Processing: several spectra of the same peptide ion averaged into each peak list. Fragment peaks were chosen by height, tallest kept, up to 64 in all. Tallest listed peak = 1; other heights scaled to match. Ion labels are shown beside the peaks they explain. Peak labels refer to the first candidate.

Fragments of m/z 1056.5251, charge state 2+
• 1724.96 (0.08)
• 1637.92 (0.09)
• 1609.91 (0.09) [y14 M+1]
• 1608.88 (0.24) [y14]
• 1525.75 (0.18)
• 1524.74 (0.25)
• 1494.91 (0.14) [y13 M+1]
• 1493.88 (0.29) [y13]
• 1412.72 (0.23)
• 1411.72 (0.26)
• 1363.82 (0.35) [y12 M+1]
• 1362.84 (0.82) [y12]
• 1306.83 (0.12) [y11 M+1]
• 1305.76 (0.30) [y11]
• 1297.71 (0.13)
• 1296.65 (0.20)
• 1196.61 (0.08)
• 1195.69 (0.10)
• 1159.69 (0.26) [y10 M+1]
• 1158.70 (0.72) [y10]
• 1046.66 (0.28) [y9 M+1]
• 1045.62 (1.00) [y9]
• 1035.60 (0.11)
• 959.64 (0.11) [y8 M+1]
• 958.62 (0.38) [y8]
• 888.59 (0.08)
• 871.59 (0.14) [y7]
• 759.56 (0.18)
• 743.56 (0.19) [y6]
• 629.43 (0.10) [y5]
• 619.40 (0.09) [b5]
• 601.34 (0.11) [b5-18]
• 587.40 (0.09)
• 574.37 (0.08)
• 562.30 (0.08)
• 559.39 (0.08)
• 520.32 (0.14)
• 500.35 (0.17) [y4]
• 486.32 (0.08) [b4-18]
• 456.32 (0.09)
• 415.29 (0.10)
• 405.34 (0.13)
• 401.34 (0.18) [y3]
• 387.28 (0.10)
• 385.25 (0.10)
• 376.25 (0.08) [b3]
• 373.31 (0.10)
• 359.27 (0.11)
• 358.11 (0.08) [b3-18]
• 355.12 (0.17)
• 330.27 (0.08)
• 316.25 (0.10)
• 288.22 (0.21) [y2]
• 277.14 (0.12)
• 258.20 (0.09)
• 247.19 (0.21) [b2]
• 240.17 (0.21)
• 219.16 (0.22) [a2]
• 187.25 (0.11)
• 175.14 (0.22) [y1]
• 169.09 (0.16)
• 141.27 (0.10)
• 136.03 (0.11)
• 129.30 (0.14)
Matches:
  VFEQDMGFLSSQNEVLLR: secure
Cleavages seen: 16 of 17 | Order not shown by the fragments: V1-F2

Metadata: Material from Zea mays was analysed. Fragmentation was done with HCD. Fragment tolerance: 0.5 m/z.